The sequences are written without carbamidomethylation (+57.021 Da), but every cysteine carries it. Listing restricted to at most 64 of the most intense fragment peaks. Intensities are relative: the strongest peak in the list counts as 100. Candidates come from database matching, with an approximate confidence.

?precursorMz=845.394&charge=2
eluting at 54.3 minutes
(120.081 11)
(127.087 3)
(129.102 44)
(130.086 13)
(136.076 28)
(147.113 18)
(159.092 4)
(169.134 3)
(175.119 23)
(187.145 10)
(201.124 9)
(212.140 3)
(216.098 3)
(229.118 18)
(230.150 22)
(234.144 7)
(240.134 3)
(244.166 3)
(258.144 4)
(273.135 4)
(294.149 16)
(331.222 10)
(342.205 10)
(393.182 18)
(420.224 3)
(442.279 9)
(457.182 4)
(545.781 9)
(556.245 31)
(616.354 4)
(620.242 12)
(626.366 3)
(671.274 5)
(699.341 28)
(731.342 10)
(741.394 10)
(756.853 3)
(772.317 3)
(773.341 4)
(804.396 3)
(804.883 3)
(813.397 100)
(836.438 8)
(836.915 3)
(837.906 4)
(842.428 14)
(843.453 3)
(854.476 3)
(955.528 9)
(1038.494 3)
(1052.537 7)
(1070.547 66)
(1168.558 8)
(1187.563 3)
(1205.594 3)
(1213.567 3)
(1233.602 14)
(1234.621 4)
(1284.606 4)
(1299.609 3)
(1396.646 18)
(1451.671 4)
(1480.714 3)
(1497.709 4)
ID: LDLAGRDLTDYM[+31.9898]M[+15.9949]K (prob. 0.90)
Molecular formula: C70H116N18O26S2 | Calculated monoisotopic mass: 1688.7750 Da | Matched intensity: 72% | Backbone bonds with an ion: 10 of 13 | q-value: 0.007 | Precursor neutral mass: 1688.773 Da | Residues whose order the peaks leave open: L1-D2, A4-R6
Labelled peaks:
(120.081 11) ?
(127.087 3) ?
(129.102 44) y1-H2O+
(130.086 13) y1-NH3+
(136.076 28) imm. Y
(147.113 18) y1+
(159.092 4) ?
(169.134 3) ?
(175.119 23) ?
(187.145 10) ?
(201.124 9) a2+
(212.140 3) ?
(216.098 3) ?
(229.118 18) b2+
(230.150 22) y2-CH4SO+
(234.144 7) ?
(240.134 3) ?
(244.166 3) ?
(258.144 4) ?
(273.135 4) ?
(294.149 16) y2+
(331.222 10) ?
(342.205 10) b3+
(393.182 18) y3-CH4SO+
(420.224 3) ?
(442.279 9) ?
(457.182 4) y3+
(545.781 9) ?
(556.245 31) y4-CH4SO+
(616.354 4) ?
(620.242 12) y4+
(626.366 3) b6+
(671.274 5) y5-CH4SO+
(699.341 28) y12-CH4SO++
(731.342 10) y12++
(741.394 10) b7+
(756.853 3) ?
(772.317 3) y6-CH4SO+
(773.341 4) ?
(804.396 3) ?
(804.883 3) ?
(813.397 100) p-CH4SO++
(836.438 8) ?
(836.915 3) ?
(837.906 4) ?
(842.428 14) ?
(843.453 3) ?
(854.476 3) b8+
(955.528 9) b9+
(1038.494 3) ?
(1052.537 7) b10-H2O+
(1070.547 66) b10+
(1168.558 8) ?
(1187.563 3) ?
(1205.594 3) ?
(1213.567 3) ?
(1233.602 14) b11+
(1234.621 4) ?
(1284.606 4) ?
(1299.609 3) ?
(1396.646 18) b12+
(1451.671 4) ?
(1480.714 3) ?
(1497.709 4) ?

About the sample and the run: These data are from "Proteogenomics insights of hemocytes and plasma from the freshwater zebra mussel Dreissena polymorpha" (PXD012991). organism=Dreissena polymorpha. Cleavage enzyme: trypsin. Spectra were acquired on Q Exactive.